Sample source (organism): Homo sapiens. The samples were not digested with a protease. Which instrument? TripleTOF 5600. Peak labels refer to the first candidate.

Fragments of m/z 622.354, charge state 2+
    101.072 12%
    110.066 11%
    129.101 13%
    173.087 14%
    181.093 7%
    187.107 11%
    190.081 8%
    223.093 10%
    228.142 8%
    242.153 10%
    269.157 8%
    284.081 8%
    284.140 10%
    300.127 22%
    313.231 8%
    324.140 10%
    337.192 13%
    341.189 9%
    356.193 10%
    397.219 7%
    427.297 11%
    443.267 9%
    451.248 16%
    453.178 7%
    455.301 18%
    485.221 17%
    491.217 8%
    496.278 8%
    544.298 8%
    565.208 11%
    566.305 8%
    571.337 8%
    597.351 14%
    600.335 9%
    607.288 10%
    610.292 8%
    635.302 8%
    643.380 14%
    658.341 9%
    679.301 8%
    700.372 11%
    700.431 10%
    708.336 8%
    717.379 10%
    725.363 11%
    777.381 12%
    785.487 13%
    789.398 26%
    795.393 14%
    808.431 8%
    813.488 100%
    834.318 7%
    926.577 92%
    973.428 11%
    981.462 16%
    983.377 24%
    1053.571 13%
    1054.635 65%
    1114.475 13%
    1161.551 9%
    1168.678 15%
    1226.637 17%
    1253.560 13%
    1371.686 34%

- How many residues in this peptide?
  13 residues in total.

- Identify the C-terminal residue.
  G, that is, glycine.

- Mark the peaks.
  190.081 [y2], 455.301 [b5], 643.380 [b7], 813.488 [b9], 926.577 [b10], 1054.635 [b11], 1168.678 [b12], 356.193 [internal IQN], 101.072 [immonium Q]

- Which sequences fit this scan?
  KAGVVSTGLIQNG 99%

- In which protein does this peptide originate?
  HLA class II histocompatibility antigen, DR beta 3 chain (HLA-DRB3, P79483), residues 168 to 180 (other genes whose proteins hold it: 2).